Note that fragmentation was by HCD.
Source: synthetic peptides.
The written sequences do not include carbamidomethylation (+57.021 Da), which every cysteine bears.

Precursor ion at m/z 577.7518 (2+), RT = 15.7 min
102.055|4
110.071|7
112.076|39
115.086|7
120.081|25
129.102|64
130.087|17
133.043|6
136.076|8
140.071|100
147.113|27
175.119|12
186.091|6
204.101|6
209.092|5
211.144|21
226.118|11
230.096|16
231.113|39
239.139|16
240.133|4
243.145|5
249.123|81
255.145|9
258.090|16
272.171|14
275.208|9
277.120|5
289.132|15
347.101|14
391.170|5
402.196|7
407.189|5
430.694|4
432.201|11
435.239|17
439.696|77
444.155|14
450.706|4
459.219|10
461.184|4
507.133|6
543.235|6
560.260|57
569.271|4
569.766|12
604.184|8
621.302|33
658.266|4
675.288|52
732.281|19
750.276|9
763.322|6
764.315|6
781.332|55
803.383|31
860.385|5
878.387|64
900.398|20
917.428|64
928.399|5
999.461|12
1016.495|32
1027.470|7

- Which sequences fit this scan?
  EFPCGECKK
Est. probability: 0.99
Other contenders: nothing close

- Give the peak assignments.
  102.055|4 a1+
110.071|7 n/a
112.076|39 n/a
115.086|7 n/a
120.081|25 imm F
129.102|64 y1-H2O+
130.087|17 y1-NH3+
133.043|6 imm C(cam)
136.076|8 n/a
140.071|100 n/a
147.113|27 y1+
175.119|12 n/a
186.091|6 n/a
204.101|6 n/a
209.092|5 n/a
211.144|21 n/a
226.118|11 n/a
230.096|16 n/a
231.113|39 n/a
239.139|16 n/a
240.133|4 n/a
243.145|5 n/a
249.123|81 a2+
255.145|9 n/a
258.090|16 n/a
272.171|14 n/a
275.208|9 y2+
277.120|5 b2+
289.132|15 n/a
347.101|14 int(CGE)
391.170|5 y6++
402.196|7 n/a
407.189|5 n/a
430.694|4 y7-H2O++
432.201|11 n/a
435.239|17 y3+
439.696|77 y7++
444.155|14 int(PCGE)
450.706|4 n/a
459.219|10 n/a
461.184|4 n/a
507.133|6 int(CGEC)
543.235|6 n/a
560.260|57 n/a
569.271|4 n/a
569.766|12 n/a
604.184|8 int(PCGEC)
621.302|33 y5+
658.266|4 n/a
675.288|52 n/a
732.281|19 int(PCGECK)
750.276|9 n/a
763.322|6 y6-H2O+
764.315|6 n/a
781.332|55 y6+
803.383|31 n/a
860.385|5 n/a
878.387|64 y7+
900.398|20 n/a
917.428|64 n/a
928.399|5 n/a
999.461|12 n/a
1016.495|32 n/a
1027.470|7 n/a

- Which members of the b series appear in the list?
  b2.

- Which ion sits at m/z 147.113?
  m/z 147.113 represents y1+, namely the last residue (K), charge 1+.

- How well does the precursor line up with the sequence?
  The m/z should be 577.7521 in theory, so the error is -0.5 ppm.